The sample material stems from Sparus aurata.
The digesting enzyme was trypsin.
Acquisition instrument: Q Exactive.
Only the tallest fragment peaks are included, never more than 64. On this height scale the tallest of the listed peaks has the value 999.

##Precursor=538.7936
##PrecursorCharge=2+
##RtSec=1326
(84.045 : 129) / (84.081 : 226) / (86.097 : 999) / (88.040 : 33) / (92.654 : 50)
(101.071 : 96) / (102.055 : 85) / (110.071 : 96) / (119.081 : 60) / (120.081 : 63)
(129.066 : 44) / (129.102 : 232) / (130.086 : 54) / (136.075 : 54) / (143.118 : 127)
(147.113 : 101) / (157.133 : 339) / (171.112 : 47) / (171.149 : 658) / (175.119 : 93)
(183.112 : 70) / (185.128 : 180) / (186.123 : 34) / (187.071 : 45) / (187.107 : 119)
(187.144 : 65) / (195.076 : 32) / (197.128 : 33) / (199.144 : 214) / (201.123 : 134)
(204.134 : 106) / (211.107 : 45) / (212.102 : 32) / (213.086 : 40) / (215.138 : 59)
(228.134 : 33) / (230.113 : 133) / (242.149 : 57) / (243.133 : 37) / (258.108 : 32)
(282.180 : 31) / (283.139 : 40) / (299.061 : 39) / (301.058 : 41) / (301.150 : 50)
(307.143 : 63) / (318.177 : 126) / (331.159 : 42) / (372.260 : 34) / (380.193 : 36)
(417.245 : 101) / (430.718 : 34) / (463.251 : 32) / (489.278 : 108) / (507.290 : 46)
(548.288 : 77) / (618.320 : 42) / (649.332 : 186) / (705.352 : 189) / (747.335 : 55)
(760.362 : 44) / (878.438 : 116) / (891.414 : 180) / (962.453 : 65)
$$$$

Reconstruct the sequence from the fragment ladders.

Taking the precursor at m/z 538.7936 with its charge of 2+, we get a neutral mass of 1075.573 Da.

The y ions, taken from the C-terminus, build up from water plus a proton (19.018):
y1 147.113: +128.095 = K
y2 204.134: +57.021 = G
y3 318.177: +114.043 = N
y4 417.245: +99.068 = V
y5 548.288: +131.043 = M
y6 649.332: +101.044 = T
y8 878.438: +229.106 = a gap (could be Q + T, in either order)
Delta mass, final y ion to intact peptide (MH+): 198.14 = maybe V + V

Sequence with mass gaps: [198.14][229.106]TMVNGK.

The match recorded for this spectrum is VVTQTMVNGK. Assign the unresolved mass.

The gap of 198.14 is VV, calculated 198.137.
The gap of 229.106 is TQ, calculated 229.106.
The whole peptide comes to 1075.570 Da, against 1075.573 measured.

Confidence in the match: 99%
Matched peaks: imm(Q-NH3) at 84.045 | imm(K-NH3) at 84.081 | imm(Q) at 101.071 | y1-H2O at 129.102 | y1-NH3 at 130.086 | y1 at 147.113 | a2 at 171.149 | y2-H2O at 186.123 | y2-NH3 at 187.107 | b2 at 199.144 | y2 at 204.134 | b3-H2O at 282.180 | y3-NH3 at 301.150 | y3 at 318.177 | internal TQT at 331.159 | y7-H2O++ at 380.193 | y4 at 417.245 | y8-H2O++ at 430.718 | y5 at 548.288 | y6 at 649.332 | y7-NH3 at 760.362 | y8 at 878.438